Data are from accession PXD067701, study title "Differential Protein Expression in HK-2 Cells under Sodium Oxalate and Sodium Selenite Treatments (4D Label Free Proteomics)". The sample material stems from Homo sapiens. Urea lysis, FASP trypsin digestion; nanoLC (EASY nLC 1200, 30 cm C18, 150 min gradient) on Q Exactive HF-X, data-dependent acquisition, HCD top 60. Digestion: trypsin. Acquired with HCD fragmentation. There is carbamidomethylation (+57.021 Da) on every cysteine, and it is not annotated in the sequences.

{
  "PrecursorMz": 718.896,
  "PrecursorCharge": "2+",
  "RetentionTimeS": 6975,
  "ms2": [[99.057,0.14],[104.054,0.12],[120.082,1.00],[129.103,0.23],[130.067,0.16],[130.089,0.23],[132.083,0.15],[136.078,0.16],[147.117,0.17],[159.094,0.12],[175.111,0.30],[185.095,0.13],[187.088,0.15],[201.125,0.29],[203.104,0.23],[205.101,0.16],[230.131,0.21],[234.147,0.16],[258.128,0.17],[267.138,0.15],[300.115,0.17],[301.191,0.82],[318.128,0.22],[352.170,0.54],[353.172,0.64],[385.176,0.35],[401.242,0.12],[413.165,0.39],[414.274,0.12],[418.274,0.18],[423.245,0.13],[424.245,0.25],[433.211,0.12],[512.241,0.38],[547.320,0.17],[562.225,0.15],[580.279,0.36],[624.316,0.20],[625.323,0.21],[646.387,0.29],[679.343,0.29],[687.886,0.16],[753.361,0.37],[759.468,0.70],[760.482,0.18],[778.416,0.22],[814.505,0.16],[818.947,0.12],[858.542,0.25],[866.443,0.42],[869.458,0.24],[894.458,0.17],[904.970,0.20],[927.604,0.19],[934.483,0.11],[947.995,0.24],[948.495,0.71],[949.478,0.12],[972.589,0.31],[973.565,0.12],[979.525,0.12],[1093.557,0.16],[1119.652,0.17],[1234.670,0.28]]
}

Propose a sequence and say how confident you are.
TTDFNVIVEALSK
Assignment confidence: 99%

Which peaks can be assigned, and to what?
120.082 → imm(F)
129.103 → y1-H2O
130.089 → y1-NH3
147.117 → y1
175.111 → a2
185.095 → b2-H2O
203.104 → b2
234.147 → y2
300.115 → b3-H2O
318.128 → b3
401.242 → y4-NH3
418.274 → y4
547.320 → y5
562.225 → b5-NH3
646.387 → y6
759.468 → y7
858.542 → y8
972.589 → y9
1119.652 → y10
1234.670 → y11

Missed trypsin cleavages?
None were missed.

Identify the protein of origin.
Lupus La protein (SSB, P05455), residues 62 to 74.

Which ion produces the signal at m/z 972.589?
The ion y9 gives the peak at m/z 972.589; it corresponds to the last 9 residues (NVIVEALSK), charge 1+.